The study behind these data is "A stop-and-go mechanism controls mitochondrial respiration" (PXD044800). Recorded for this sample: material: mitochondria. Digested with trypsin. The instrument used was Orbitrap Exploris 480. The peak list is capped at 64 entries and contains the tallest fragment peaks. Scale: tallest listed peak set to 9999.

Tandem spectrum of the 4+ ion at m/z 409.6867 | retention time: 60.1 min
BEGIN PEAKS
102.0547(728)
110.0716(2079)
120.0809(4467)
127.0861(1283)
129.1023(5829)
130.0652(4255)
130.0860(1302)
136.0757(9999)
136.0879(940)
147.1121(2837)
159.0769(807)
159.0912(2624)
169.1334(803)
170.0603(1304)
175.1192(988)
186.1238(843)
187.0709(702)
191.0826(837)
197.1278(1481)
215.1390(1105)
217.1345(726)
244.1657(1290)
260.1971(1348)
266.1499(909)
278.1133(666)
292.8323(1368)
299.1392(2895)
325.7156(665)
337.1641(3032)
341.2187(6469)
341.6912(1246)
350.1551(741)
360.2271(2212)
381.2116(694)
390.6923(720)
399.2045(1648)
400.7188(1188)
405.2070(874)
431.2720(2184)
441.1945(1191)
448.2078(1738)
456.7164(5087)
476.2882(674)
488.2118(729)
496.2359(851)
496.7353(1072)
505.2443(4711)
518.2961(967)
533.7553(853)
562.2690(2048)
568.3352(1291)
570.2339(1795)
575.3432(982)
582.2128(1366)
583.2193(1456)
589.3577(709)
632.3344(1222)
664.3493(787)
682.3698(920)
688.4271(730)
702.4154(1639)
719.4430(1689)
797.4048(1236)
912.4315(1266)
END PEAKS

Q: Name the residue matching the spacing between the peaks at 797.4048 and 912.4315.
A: Difference 115.0267, in line with aspartate (D) (residue mass 115.0269).

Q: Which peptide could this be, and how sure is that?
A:
  YYWGGPDDNHQRK (near certain, 99%)

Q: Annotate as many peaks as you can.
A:
110.0716  immonium H
129.1023  y(1)-H2O
130.0860  y(1)-NH3
136.0757  immonium Y
147.1121  y(1)
159.0912  immonium W
299.1392  a(2)
337.1641  y(8)(3+)
341.6912  y(5)(2+)
390.6923  y(6)-NH3(2+)
399.2045  y(6)(2+)
431.2720  y(3)
448.2078  y(7)-NH3(2+)
456.7164  y(7)(2+)
496.2359  y(8)-H2O(2+)
496.7353  y(8)-NH3(2+)
505.2443  y(8)(2+)
533.7553  y(9)(2+)
562.2690  y(10)(2+)
568.3352  y(4)
570.2339  b(4)
682.3698  y(5)
797.4048  y(6)
912.4315  y(7)